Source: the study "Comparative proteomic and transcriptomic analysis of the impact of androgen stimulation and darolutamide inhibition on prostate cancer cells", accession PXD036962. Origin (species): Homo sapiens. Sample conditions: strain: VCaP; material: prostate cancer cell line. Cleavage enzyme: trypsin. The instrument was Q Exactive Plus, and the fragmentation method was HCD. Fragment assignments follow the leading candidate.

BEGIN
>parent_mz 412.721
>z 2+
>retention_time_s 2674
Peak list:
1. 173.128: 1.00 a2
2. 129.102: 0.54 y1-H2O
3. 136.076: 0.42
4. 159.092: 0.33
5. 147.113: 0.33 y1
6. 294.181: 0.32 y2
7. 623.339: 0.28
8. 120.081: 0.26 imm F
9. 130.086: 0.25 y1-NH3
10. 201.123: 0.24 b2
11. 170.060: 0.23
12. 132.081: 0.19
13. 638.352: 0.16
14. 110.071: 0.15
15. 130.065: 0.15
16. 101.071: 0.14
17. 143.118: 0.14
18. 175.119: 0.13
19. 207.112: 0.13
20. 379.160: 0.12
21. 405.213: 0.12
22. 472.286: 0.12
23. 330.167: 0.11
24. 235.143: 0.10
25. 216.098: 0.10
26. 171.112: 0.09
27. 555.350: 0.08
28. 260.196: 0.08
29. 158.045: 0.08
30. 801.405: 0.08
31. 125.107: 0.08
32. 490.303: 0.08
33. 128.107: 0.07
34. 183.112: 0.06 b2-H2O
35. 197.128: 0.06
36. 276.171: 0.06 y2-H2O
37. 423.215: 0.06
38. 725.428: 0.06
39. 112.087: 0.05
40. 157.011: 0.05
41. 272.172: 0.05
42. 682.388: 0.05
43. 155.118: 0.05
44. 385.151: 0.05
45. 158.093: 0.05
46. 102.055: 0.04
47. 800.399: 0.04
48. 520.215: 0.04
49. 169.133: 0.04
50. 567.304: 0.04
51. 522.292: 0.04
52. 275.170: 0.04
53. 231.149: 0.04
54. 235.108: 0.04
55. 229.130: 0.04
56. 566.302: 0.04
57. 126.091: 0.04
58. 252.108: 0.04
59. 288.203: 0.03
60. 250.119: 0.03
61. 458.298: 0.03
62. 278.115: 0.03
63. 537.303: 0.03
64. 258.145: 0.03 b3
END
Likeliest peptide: ISGLC(cam)FK (80%)
Precursor neutral mass: 823.427 Da